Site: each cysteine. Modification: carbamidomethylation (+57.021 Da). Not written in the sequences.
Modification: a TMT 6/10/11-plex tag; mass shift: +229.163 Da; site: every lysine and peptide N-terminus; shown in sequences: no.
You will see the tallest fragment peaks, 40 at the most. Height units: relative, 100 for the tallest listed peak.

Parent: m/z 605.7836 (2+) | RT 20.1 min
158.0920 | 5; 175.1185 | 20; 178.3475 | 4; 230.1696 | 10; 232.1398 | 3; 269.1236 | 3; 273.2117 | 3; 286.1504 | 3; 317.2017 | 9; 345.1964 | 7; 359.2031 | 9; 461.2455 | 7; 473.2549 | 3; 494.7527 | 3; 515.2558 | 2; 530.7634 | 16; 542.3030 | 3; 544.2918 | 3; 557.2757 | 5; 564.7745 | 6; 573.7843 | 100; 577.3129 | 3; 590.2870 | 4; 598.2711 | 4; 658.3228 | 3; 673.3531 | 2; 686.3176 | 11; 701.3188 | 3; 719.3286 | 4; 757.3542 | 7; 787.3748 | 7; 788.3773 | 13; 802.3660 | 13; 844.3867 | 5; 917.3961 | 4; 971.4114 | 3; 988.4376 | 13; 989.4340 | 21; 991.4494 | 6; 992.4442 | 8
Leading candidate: DM[Oxidation]EEASQR, high, 99%
PTMs: oxidation on M2
Molecular formula: C44[13C]4H80N13[15N]O20S
Calculated mass: 1209.5499 Da
Precursor mass error: +2.3 ppm
Share of listed intensity explained: 59%
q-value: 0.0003
Matched peaks:
158.0920 | 5 y1-NH3+; 175.1185 | 20 y1+; 178.3475 | 4 ?; 230.1696 | 10 tag ion; 232.1398 | 3 ?; 269.1236 | 3 ?; 273.2117 | 3 ?; 286.1504 | 3 y2-NH3+; 317.2017 | 9 a1+; 345.1964 | 7 b1+; 359.2031 | 9 ?; 461.2455 | 7 y4+; 473.2549 | 3 ?; 494.7527 | 3 ?; 515.2558 | 2 ?; 530.7634 | 16 ?; 542.3030 | 3 ?; 544.2918 | 3 ?; 557.2757 | 5 b3-CH4SO+; 564.7745 | 6 ?; 573.7843 | 100 precursor-CH4SO++; 577.3129 | 3 ?; 590.2870 | 4 y5+; 598.2711 | 4 ?; 658.3228 | 3 ?; 673.3531 | 2 ?; 686.3176 | 11 b4-CH4SO+; 701.3188 | 3 y6-H2O+; 719.3286 | 4 y6+; 757.3542 | 7 b5-CH4SO+; 787.3748 | 7 ?; 788.3773 | 13 ?; 802.3660 | 13 y7-CH4SO+; 844.3867 | 5 b6-CH4SO+; 917.3961 | 4 ?; 971.4114 | 3 ?; 988.4376 | 13 ?; 989.4340 | 21 ?; 991.4494 | 6 ?; 992.4442 | 8 ?

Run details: The study covers Homo sapiens and Mus musculus. Recorded for this sample: material: patient-derived xenograft tumor; clinical group: ER-positive breast cancer; fraction: 04. Enzyme used for proteolysis: trypsin. Fragmentation was carried out by HCD, with LTQ Orbitrap as the instrument.